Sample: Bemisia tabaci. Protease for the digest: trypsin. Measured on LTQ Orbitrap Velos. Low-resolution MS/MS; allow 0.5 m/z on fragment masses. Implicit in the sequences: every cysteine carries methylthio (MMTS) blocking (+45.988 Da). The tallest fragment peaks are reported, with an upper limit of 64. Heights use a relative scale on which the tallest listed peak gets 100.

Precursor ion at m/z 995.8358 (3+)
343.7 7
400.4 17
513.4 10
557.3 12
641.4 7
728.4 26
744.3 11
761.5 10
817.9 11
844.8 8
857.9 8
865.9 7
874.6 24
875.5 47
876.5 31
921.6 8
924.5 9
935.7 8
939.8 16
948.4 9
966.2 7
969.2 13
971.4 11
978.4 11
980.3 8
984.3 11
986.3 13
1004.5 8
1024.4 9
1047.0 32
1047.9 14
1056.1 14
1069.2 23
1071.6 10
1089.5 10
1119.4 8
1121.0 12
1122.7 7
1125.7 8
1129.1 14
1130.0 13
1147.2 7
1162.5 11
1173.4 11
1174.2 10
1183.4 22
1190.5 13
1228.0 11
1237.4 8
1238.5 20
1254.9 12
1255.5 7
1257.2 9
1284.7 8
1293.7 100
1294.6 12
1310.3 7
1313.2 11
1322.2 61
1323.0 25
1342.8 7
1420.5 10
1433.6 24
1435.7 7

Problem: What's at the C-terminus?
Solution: Lysine [K].

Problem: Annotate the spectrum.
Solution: 400.4 = y4, 513.4 = y5, 641.4 = y6, 728.4 = y7, 875.5 = y8, 1089.5 = y10, 1238.5 = y11, 948.4 = y17^2, 1254.9 = y23^2, 1004.5 = b9, 1190.5 = b11, 817.9 = b15^2, 874.6 = b16^2, 1237.4 = b22^2, 1293.7 = b23^2, 1322.2 = b24^2, 1420.5 = b26^2, 971.4 = y9-NH3, 1071.6 = y10-H2O, 744.3 = b7-NH3, 1228.0 = b22-H2O^2, 1284.7 = b23-H2O^2, 1313.2 = b24-H2O^2, 761.5 = b14^2 or b7, 1173.4 = b21^2 or b11-NH3, 876.5 = y8 M+1

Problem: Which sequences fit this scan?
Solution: TLYVGNLDQSVSDELLCTLFSQIGPVK, probability 99%

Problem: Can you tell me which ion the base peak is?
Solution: The peak at m/z 1293.7 comes from b23^2, that is, the first 23 residues (TLYVGNLDQSVSDELLCTLFSQI), charge 2+.

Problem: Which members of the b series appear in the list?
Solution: b9, b11, b15, b16, b22, b23, b24 and b26.

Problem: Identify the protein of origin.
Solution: RRM domain-containing protein (BEMITA_LOCUS13913, A0A9P0ANM0), residues 9 to 35.